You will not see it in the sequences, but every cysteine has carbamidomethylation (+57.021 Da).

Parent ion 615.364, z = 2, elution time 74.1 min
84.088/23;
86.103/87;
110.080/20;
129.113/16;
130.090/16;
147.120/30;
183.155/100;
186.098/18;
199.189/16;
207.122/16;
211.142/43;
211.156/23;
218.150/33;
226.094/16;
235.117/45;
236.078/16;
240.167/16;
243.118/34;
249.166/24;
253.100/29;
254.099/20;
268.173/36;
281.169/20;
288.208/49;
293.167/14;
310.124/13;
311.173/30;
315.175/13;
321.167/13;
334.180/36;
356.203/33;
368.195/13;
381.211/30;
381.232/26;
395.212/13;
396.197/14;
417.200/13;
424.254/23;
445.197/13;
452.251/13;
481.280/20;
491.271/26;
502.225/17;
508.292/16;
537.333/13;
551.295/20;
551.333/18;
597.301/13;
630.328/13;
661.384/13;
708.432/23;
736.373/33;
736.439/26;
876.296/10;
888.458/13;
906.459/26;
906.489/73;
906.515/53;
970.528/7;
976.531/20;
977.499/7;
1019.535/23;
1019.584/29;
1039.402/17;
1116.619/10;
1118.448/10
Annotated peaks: 218.150 = y(2) | 381.211 = y(3) | 736.373 = y(7) | 906.515 = y(9) | 1019.584 = y(10) | 1116.619 = y(11) | 211.142 = b(2) | 551.333 = b(6) | 736.439 = b(8) | 130.090 = y(1)-NH3 | 661.384 = b(7)-H2O | 183.155 = a(2) | 708.432 = a(8) | 334.180 = internal-GLY
Likeliest peptide: LPIGLGQGLYAK [99%]
Matched intensity: 29%
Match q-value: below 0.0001
Protein match: Chorismate synthase (aroC, P56122)
Residues: 217-228
Measured neutral mass: 1228.713 Da
Residues whose order the peaks leave open: G4-L5, Q7-G8, A11-K12

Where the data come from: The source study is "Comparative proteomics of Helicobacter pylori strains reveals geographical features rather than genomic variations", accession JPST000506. Recorded for this sample: organism: Helicobacter pylori. Proteins were digested with trypsin.